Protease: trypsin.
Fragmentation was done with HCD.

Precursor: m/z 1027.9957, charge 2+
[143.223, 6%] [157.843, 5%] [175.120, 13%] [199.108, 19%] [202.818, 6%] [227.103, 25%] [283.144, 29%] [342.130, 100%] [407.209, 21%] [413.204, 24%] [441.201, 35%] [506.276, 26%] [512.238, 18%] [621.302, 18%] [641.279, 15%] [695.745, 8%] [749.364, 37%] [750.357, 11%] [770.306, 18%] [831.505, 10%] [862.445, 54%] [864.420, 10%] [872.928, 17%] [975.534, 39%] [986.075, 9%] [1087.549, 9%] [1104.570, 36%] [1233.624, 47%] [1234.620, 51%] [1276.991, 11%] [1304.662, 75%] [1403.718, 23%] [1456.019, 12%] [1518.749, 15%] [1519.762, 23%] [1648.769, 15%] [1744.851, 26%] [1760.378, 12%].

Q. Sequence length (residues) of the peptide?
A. It has 17 residues.

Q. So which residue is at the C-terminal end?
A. R, arginine.

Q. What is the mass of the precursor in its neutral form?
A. Computed: 2053.977 Da. Method: (m/z − 1.00728) × 2.

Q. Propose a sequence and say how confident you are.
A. FYPEDVAEEIIQDVTMR
Certainty: 0.99
Runners-up: -

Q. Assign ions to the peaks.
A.
m/z 175.120: y(1)
m/z 407.209: y(3)
m/z 506.276: y(4)
m/z 621.302: y(5)
m/z 749.364: y(6)
m/z 862.445: y(7)
m/z 975.534: y(8)
m/z 1104.570: y(9)
m/z 1233.624: y(10)
m/z 1304.662: y(11)
m/z 1403.718: y(12)
m/z 1518.749: y(13)
m/z 1744.851: y(15)
m/z 872.928: y(15)²⁺
m/z 1648.769: b(14)
m/z 1087.549: y(9)-NH3
m/z 864.420: y(15)-NH3²⁺
m/z 283.144: a(2)
m/z 199.108: internal PE-CO
m/z 227.103: internal PE
m/z 342.130: internal PED
m/z 441.201: internal PEDV
m/z 512.238: internal PEDVA
m/z 641.279: internal PEDVAE
m/z 1234.620: y(10) isotope
m/z 1519.762: y(13) isotope

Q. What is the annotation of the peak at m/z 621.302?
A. m/z 621.302: y(5), the last 5 residues (DVTMR), charge 1+.

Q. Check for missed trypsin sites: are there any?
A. No, none.

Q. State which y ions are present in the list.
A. y1, y3, y4, y5, y6, y7, y8, y9, y10, y11, y12, y13 and y15.